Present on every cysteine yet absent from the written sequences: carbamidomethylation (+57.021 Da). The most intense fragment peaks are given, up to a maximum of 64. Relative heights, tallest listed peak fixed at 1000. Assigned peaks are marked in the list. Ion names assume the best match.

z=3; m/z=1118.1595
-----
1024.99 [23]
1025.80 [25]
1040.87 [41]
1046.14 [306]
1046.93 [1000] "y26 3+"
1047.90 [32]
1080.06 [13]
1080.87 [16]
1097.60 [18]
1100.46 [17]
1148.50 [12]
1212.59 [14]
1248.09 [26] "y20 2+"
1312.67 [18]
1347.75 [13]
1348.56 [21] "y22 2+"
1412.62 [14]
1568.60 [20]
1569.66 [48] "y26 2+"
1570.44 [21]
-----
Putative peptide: LTPGCEAEAETEAICFFVQQFTDM(+15.99)EHNR(+6.02)
Confidence: fairly high, 90%
Other candidates: none
Mods: oxidation on M24 and a heavy SILAC label on R28; Precursor mass error: -0.3 ppm; Cleavages seen: 3 of 27; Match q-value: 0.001; From protein: Fatty acid synthase (FASN, P49327); Taxon: Homo sapiens; Neutral mass: 3351.457 Da

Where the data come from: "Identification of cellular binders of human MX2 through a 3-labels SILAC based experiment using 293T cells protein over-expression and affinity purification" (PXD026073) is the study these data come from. Taxonomy: Homo sapiens. SILAC-labelled 293T cells transfected with tagged constructs; streptavidin affinity purification; pooled samples on SDS-PAGE, in-gel trypsin digestion; nanoLC C18 reversed phase, Orbitrap Velos Pro, data-dependent Top20 CID. Sample details: strain: 293T; material: cell lysate; extract: streptavidin affinity purification. The sample was digested using trypsin. Spectrometer: LTQ Orbitrap Velos. Fragments were measured at unit resolution, so match them within 0.5 m/z.